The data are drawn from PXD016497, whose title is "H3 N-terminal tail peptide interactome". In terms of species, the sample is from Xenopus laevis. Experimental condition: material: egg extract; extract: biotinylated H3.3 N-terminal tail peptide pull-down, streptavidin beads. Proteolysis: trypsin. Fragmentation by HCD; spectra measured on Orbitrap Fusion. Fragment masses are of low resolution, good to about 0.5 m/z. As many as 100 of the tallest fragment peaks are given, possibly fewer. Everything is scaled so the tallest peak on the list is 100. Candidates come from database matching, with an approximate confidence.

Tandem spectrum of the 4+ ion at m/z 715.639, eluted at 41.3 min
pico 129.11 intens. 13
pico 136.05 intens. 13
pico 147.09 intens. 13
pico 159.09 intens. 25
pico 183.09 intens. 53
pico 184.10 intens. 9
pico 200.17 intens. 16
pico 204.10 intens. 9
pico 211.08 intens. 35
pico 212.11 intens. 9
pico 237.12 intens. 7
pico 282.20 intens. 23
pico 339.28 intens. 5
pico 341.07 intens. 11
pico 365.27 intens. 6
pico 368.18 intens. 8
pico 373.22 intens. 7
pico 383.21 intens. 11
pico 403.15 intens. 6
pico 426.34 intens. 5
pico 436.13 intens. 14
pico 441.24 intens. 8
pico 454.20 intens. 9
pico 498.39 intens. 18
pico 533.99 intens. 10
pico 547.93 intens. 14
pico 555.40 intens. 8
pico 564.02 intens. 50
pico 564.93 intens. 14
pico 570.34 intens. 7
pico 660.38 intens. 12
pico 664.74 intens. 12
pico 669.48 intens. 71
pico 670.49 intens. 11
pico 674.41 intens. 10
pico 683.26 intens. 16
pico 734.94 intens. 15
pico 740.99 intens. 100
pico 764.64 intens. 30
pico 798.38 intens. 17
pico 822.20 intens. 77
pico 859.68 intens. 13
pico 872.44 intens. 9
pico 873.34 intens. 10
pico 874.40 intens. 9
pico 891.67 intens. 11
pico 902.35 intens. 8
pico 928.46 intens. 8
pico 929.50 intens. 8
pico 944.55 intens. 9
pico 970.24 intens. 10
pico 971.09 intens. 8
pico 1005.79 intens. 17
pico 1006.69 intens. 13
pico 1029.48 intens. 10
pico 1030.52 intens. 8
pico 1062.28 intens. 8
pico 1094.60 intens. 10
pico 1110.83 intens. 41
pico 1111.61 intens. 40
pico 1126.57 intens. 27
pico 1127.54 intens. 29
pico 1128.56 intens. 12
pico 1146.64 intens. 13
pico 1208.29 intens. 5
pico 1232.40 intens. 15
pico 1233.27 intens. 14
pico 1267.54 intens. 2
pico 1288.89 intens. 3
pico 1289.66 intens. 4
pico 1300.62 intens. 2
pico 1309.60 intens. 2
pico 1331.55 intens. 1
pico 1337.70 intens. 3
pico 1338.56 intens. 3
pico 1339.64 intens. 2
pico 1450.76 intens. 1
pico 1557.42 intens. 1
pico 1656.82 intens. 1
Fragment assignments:
147.09: y1
373.22: y3
928.46: y8
1029.48: y9
1126.57: y10
564.02: y10^2
970.24: y17^2
1005.79: y18^2
1062.28: y19^2
1110.83: y20^2
740.99: y20^3
764.64: y21^3
798.38: y22^3
1232.40: y23^2
822.20: y23^3
1288.89: y24^2
859.68: y24^3
1337.70: y25^2
129.11: y1-18
159.09: a2
1030.52: y9 M+1
Sequences that fit:
1) SVPLATAPIAEQRADNVPTATVRQPEK	99%
Modified residues: none
Monoisotopic mass: 2858.5250 Da
Intensity explained: 41%
Backbone bonds with an ion: 14 of 26
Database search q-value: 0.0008
Neutral mass: 2858.527 Da